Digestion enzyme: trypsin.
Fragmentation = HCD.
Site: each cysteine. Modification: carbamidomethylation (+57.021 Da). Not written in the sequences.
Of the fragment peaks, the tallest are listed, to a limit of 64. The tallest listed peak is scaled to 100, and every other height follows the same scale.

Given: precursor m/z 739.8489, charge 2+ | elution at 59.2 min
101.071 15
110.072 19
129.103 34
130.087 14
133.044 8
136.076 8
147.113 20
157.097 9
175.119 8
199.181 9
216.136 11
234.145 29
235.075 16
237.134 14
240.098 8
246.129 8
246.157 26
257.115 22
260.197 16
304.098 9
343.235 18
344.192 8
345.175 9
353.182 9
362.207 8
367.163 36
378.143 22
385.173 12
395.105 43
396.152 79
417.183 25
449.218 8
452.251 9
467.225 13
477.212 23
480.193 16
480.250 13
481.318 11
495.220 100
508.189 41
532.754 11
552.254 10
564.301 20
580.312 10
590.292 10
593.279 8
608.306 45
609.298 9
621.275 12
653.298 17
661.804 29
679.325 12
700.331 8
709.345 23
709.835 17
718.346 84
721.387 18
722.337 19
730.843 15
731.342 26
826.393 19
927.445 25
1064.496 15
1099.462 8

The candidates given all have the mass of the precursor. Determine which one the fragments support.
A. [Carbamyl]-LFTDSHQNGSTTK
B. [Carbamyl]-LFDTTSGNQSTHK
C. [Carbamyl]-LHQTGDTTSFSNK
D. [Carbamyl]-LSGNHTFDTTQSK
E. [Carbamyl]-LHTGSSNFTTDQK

D. Matched fragment ions of the b and y series: 3 for A, 3 for B, 4 for C, 13 for D and 4 for E.

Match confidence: 90%
Peak labels:
ion	m/z
immonium Q	101.071
immonium H	110.072
a(1)	129.103
y(1)-NH3	130.087
y(1)	147.113
b(1)	157.097
a(2)	216.136
y(2)	234.145
y(3)-H2O	344.192
y(3)-NH3	345.175
y(3)	362.207
y(9)++	532.754
b(5)	552.254
y(5)	564.301
b(6)	653.298
y(12)++	661.804
y(6)	679.325
precursor-H2O++	730.843
precursor-NH3++	731.342
y(7)	826.393
y(8)	927.445
y(9)	1064.496